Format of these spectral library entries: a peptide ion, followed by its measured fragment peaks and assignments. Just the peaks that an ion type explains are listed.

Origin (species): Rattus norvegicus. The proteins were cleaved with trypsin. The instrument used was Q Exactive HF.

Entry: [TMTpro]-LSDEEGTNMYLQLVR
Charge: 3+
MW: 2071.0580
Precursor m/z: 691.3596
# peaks
136.08;20.3(Imm-Y) 175.12;29.2(y1) 216.10;6.7(internal-TN) 242.15;7.8(internal-LQ) 274.19;14.1(y2)
305.21;9.0(tag ion) 387.27;16.7(y3) 390.30;7.0(a1) 418.30;38.4(b1) 498.30;7.1(y4-NH3)
505.33;16.1(b2) 515.33;35.2(y4) 620.36;72.2(b3) 628.41;72.0(y5) 721.40;14.5(a4)
749.40;84.1(b4) 791.48;100.0(y6) 850.45;10.0(a5) 878.44;47.3(b5) 922.52;47.3(y7)
935.46;32.1(b6) 1019.53;9.9(y8-NH3) 1036.57;37.2(y8) 1132.54;14.6(b8-H2O) 1137.61;7.6(y9)
1150.55;15.1(b8) 1177.60;10.4(y10-NH3) 1194.63;14.4(y10) 1281.60;13.8(b9)
//
ID confidence: 0.99

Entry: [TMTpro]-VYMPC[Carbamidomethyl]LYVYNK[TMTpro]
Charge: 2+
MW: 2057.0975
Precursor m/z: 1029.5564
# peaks
258.09;9.9(internal-PC[Carbamidomethyl]) 305.21;33.1(tag ion) 371.17;14.0(internal-PC[Carbamidomethyl]L) 376.29;32.7(a1) 404.28;85.1(b1)
451.32;32.4(y1) 534.24;14.6(internal-PC[Carbamidomethyl]LY) 565.36;33.4(y2) 567.35;88.7(b2) 633.31;11.7(internal-PC[Carbamidomethyl]LYV)
670.39;20.0(a3) 698.39;100.0(b3) 728.43;63.3(y3) 827.49;31.4(y4) 955.47;19.9(b5)
990.56;26.8(y5) 1068.55;24.7(b6) 1103.64;10.4(y6) 1231.62;32.6(b7) 1330.69;26.1(b8)
1360.73;73.8(y8) 1491.77;13.0(y9) 1654.83;14.4(y10)
//
ID confidence: 0.99

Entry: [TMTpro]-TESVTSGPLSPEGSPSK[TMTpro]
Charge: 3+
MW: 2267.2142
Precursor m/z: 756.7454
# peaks
155.08;4.5(internal-GP) 185.09;4.5(internal-SP) 199.11;7.6(internal-PE-CO) 227.10;10.4(internal-PE) 284.12;7.6(internal-PEG)
298.18;8.8(internal-PLS) 343.16;4.3(internal-TSGP) 371.16;11.2(internal-SPEG) 451.32;15.9(y1) 535.30;8.4(b2)
538.35;14.9(y2) 604.33;6.0(b3-H2O) 622.34;21.6(b3) 635.40;100.0(y3) 693.41;8.1(a4)
703.39;11.0(b4-H2O) 721.40;34.9(b4) 722.44;9.8(y4) 761.45;4.9(y5-H2O) 779.46;29.7(y5)
804.44;10.0(b5-H2O) 822.45;32.6(b5) 891.47;14.5(b6-H2O) 908.50;6.2(y6) 909.48;20.3(b6)
948.49;34.8(b7-H2O) 966.51;67.9(b7) 987.54;11.6(y7-H2O) 1005.55;69.8(y7) 1063.56;6.0(b8)
1092.59;10.6(y8) 1148.65;7.0(a9) 1176.64;13.4(b9) 1235.68;6.6(a10) 1245.66;5.1(b10-H2O)
1263.68;14.2(b10)
//
ID confidence: 0.99

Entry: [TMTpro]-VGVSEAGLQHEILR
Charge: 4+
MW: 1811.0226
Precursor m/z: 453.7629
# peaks
110.07;68.9(Imm-H) 157.10;18.1(internal-GV) 175.12;26.5(y1) 288.20;8.4(y2) 305.21;13.2(tag ion)
401.29;19.3(y3) 530.33;43.5(y4) 667.39;100.0(y5) 778.42;37.4(y6-NH3) 795.45;46.2(y6)
908.53;14.6(y7) 948.52;7.9(y8-NH3) 965.55;45.9(y8) 1036.59;26.9(y9) 1147.62;7.4(y10-H2O)
1165.63;6.5(y10) 1234.65;6.2(y11-H2O)
//
ID confidence: 0.99

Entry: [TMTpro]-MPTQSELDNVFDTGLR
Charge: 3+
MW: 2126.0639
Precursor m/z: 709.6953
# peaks
120.08;7.4(Imm-F) 175.12;13.5(y1) 199.07;6.4(internal-SE-H2O) 217.08;9.6(internal-SE) 230.08;5.6(internal-DN)
305.21;7.6(tag ion) 345.22;6.1(y3) 408.26;10.0(a1) 436.25;100.0(b1) 446.27;50.6(y4)
561.30;16.6(y5) 606.36;7.0(a3) 616.34;38.0(b3-H2O) 634.36;38.0(b3) 744.40;18.9(b4-H2O)
762.41;29.9(b4) 807.44;18.8(y7) 831.43;31.8(b5-H2O) 849.45;17.3(b5) 904.45;6.5(y8-NH3)
921.48;35.2(y8) 960.48;8.6(b6-H2O) 978.49;28.0(b6) 1019.48;11.7(y9-NH3) 1036.51;48.1(y9)
1132.57;6.2(y10-NH3) 1149.59;23.9(y10) 1206.60;5.6(b8) 1278.63;6.6(y11) 1365.67;11.4(y12)
//
ID confidence: 0.99